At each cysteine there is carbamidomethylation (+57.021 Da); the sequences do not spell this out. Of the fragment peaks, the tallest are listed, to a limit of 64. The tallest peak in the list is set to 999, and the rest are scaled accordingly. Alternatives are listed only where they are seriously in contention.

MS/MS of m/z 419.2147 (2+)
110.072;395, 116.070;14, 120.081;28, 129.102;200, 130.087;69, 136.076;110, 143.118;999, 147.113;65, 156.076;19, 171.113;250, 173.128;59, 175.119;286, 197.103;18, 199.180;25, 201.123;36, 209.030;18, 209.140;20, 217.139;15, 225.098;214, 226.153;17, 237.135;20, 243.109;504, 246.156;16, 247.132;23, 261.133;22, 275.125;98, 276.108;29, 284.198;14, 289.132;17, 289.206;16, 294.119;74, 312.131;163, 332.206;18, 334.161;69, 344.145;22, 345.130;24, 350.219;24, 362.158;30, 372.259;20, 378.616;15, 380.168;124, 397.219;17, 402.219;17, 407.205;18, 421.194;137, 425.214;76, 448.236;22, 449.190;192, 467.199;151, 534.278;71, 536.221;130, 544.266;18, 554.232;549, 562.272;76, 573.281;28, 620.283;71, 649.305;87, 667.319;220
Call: GLISSHHS, very high, 99%
Molecular formula: C35H56N12O12
Monoisotopic mass: 836.4141 Da
Intensity explained: 73%
Species: Homo sapiens
Neutral mass: 836.415 Da
Order taken from the database: G1-L2, H7-S8
Ions assigned:
243.109: y2
380.168: y3
467.199: y4
554.232: y5
667.319: y6
334.161: y6++
171.113: b2
284.198: b3
225.098: y2-H2O
362.158: y3-H2O
449.190: y4-H2O
536.221: y5-H2O
649.305: y6-H2O
143.118: a2
173.128: IS-CO internal
201.123: IS internal
247.132: HH-CO internal
275.125: HH internal
294.119: SSH-H2O internal
312.131: SSH internal
425.214: ISSH internal
110.072: imm H

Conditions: Biological source: Homo sapiens. Sample details: run type: fraction series; material: kidney cortex biopsy, pooled; fraction: gel slice 08. For digestion, trypsin was used. Instrument used: Q Exactive HF.